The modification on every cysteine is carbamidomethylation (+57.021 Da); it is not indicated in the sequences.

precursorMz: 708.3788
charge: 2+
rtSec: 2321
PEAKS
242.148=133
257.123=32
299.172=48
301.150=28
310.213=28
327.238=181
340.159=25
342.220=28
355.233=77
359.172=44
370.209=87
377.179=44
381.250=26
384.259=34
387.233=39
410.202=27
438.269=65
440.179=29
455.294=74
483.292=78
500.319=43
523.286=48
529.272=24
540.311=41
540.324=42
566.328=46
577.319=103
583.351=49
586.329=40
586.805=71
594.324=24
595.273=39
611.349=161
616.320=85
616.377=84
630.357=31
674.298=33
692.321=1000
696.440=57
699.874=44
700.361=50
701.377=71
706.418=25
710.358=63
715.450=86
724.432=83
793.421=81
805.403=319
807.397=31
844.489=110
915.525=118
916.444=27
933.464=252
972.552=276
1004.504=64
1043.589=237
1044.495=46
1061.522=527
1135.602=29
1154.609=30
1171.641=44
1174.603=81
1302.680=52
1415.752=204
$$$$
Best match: LAGLGAQLPMGTMR (almost certain)
Error: +0.4 ppm | From protein: DUF4139 domain-containing protein (CCNA_01090, A0A0H3C8L8) | Organism: Caulobacter vibrioides | Observed mass: 1414.743 Da | Residues whose order the peaks leave open: M10-R14
Peak labels:
* 242.148 = b3
* 257.123 = internal GAQ
* 299.172 = internal AGLG
* 327.238 = a4
* 355.233 = b4
* 370.209 = internal LGAQ
* 455.294 = a6
* 483.292 = b6
* 583.351 = a7
* 594.324 = b7-NH3
* 595.273 = y5
* 611.349 = b7
* 616.320 = y12²⁺
* 674.298 = y6-H2O
* 692.321 = y6
* 696.440 = a8
* 699.874 = parent-NH3²⁺
* 706.418 = b8-H2O
* 724.432 = b8
* 805.403 = y7
* 916.444 = y8-NH3
* 933.464 = y8
* 1004.504 = y9
* 1044.495 = y10-NH3
* 1061.522 = y10
* 1174.603 = y11
* 1302.680 = y13
* 1415.752 = parent

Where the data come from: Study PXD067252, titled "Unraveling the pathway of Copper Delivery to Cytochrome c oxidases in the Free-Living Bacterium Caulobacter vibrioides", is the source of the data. Sample species: Caulobacter vibrioides NA1000. The sample: strain: NA1000; material: whole cells. Cleaved with trypsin. Acquisition was done on timsTOF Pro.